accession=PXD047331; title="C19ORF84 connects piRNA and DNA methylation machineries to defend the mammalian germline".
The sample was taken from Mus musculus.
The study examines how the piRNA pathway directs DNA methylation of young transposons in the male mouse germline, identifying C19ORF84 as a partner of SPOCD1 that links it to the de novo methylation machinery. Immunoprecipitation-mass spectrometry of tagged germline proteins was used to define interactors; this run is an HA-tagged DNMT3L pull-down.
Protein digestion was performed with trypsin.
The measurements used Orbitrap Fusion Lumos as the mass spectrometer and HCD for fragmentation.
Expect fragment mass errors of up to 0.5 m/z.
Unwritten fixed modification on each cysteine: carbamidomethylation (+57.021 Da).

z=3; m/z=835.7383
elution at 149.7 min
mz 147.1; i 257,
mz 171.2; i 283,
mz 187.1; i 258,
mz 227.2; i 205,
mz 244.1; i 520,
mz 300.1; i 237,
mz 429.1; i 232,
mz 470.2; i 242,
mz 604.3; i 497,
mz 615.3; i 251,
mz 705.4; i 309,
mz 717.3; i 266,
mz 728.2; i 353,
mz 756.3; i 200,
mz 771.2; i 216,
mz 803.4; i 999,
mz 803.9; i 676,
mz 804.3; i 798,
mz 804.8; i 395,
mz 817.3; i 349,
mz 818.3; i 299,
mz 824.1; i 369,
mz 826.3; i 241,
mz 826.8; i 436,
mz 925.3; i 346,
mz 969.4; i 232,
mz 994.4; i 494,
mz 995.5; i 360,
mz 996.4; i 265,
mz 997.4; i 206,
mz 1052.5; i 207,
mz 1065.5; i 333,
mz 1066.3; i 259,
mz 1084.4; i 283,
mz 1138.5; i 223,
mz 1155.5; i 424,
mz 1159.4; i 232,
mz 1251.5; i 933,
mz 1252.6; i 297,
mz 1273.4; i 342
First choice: AVEEGELLQDAVGEAW[+3.9949]SLGSSEPK [probable]
Modifications: oxidation to kynurenine on W16; Precursor error: +0.5 ppm; Explained intensity: 56%; Bond coverage: 17 of 23; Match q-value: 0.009; Neutral mass: 2504.193 Da; Residues the ladder does not order: A1-V2, G5-E6, L8-Q9, G13-E14, G19-S21
Annotation: y1 at 147.1; b2 at 171.2; y3^2+ at 187.1; y2 at 244.1; b3 at 300.1; b4 at 429.1; y6 at 604.3; b6 at 615.3; y7 at 717.3; b7 at 728.2; b15^2+ at 756.3; y8 at 804.3; b9 at 969.4; y9 at 994.4; y9 iso1 at 995.5; y10 at 1065.5; y10 iso1 at 1066.3; b10 at 1084.4; b11-17 at 1138.5; b11 at 1155.5; y12 at 1251.5; y12 iso1 at 1252.6